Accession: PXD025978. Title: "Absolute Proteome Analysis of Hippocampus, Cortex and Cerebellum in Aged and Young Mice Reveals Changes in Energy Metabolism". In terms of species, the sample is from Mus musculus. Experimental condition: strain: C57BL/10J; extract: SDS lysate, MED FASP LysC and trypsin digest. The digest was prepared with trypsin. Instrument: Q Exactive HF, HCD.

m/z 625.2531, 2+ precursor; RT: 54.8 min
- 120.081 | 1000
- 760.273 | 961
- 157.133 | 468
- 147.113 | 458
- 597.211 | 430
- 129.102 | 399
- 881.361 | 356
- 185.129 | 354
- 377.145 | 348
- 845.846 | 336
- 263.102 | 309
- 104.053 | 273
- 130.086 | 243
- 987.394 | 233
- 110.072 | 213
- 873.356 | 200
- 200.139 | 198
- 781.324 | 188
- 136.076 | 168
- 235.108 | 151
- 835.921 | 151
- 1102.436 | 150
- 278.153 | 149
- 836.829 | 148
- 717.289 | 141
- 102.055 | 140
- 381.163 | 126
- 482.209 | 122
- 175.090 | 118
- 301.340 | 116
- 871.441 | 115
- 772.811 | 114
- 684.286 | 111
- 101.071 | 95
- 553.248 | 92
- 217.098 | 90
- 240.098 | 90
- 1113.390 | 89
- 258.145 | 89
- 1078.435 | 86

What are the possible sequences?
FDNLYCCRES
How sure: 0.99

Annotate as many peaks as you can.
597.211 [y5] | 760.273 [y6] | 873.356 [y7] | 987.394 [y8] | 1102.436 [y9] | 263.102 [b2] | 377.145 [b3] | 235.108 [a2] | 102.055 [E immonium] | 120.081 [F immonium] | 136.076 [Y immonium]

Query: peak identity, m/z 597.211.
m/z 597.211, ion y5, the last 5 residues (CCRES), charge 1+.

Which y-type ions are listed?
y5, y6, y7, y8 and y9.

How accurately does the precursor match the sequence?
The deviation from the calculated m/z of 625.2524 is +1.0 ppm.